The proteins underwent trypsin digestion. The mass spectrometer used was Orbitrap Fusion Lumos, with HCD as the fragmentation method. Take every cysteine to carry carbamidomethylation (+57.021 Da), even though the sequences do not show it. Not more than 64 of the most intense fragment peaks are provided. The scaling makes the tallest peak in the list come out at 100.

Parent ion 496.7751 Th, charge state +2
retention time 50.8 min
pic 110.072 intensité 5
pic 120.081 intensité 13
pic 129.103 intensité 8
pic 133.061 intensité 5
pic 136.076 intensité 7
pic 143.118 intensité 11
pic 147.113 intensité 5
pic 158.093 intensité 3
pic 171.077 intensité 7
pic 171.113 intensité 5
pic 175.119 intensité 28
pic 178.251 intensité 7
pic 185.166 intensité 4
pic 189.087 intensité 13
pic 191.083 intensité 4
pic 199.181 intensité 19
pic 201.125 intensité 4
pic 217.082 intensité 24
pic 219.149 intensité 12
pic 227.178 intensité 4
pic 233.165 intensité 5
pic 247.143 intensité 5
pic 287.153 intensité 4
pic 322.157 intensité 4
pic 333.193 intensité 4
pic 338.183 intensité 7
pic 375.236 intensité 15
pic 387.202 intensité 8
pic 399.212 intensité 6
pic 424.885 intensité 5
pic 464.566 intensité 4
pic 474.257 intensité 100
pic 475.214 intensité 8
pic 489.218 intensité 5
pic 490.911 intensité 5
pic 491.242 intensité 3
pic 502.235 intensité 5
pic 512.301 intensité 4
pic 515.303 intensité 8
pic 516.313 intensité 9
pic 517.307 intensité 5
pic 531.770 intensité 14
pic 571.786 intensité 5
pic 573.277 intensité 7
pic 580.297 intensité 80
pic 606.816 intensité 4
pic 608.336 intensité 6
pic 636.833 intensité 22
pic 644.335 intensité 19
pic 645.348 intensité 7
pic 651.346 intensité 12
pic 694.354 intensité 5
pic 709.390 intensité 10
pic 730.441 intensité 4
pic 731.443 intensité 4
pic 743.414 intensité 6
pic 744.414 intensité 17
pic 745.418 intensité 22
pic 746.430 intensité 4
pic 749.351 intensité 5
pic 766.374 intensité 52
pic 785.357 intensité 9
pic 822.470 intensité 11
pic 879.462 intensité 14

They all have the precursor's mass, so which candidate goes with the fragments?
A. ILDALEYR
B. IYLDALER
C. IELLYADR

ILDALEYR, labeled A.

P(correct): 0.99
Peak identities: y6 = 766.374; y1 = 175.119; a2 = 199.181; y7 = 879.462; y5 = 651.346; Y immonium = 136.076; y2 = 338.183; y6-17 = 749.351; b2 = 227.178; y1-17 = 158.093